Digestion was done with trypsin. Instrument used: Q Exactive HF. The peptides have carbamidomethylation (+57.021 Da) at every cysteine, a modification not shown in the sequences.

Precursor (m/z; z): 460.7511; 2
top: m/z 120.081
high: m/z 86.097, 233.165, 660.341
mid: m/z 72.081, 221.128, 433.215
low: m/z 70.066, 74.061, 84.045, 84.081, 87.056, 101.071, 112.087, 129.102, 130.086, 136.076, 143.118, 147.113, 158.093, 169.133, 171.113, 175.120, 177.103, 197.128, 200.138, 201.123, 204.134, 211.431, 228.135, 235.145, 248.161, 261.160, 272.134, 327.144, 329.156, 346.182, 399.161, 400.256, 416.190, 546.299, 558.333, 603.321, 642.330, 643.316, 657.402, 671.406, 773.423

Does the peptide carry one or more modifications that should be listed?
The answer is no.

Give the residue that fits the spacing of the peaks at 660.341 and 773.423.
Here the gap is 113.082, a match for leucine or isoleucine (L/I) with its residue mass of 113.084.

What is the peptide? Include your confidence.
  FLGGISGNR - very high, 99%

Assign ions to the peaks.
immonium L/I 86.097, immonium N 87.056, immonium R-17 112.087, immonium F 120.081, internal LG-28 143.118, y1-17 158.093, internal LG 171.113, y1 175.120, internal IS 201.123, internal LGG 228.135, a2 233.165, b2 261.160, y2-17 272.134, y3-17 329.156, y3 346.182, y4-17 416.190, y4 433.215, y5 546.299, y6 603.321, y7-18 642.330, y7-17 643.316, y7 660.341, y8 773.423

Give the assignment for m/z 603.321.
The peak at m/z 603.321 is assigned to y6, which represents the last 6 residues (GISGNR), charge 1+.

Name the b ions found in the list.
b2.

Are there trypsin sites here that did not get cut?
It has none.

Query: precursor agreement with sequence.
The mass error is +0.1 ppm, as the calculated m/z is 460.7511.